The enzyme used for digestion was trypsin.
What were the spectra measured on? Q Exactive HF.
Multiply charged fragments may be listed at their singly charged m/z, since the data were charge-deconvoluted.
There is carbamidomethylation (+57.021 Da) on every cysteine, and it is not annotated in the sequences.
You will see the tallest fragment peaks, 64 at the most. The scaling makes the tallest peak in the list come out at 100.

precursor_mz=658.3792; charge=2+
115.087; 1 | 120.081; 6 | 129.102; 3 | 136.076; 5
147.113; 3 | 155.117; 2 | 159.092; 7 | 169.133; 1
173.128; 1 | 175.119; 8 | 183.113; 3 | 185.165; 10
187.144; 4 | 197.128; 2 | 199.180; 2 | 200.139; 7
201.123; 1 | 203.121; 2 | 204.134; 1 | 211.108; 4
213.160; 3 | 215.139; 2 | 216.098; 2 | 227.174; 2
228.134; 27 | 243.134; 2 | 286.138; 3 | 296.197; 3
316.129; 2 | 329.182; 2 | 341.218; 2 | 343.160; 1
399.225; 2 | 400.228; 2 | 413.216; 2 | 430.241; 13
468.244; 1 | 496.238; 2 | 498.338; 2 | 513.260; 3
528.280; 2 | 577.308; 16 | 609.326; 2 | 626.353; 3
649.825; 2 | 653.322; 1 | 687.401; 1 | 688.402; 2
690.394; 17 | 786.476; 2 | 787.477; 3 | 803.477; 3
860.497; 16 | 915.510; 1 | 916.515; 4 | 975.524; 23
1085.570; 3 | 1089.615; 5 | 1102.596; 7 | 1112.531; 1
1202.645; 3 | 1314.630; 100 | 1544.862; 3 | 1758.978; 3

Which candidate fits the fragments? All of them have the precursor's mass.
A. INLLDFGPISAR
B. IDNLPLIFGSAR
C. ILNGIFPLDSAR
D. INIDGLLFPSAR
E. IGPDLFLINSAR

D, peptide INIDGLLFPSAR. The matched b and y ions number 5 for A, 4 for B, 5 for C, 11 for D and 2 for E.

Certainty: 0.90
Peak assignments: 120.08 -> imm. F, 175.12 -> y1, 199.18 -> int LL-CO, 200.14 -> a2, 211.11 -> b2-NH3, 227.17 -> int LL, 228.13 -> b2, 286.14 -> int IDG, 341.22 -> b3, 343.16 -> int NID, 399.23 -> int IDGL, 413.22 -> y4-NH3, 430.24 -> y4, 496.24 -> b5-NH3, 577.31 -> y5, 609.33 -> b6-NH3, 626.35 -> b6, 690.39 -> y6, 803.48 -> y7, 860.50 -> y8, 975.52 -> y9, 1202.65 -> y11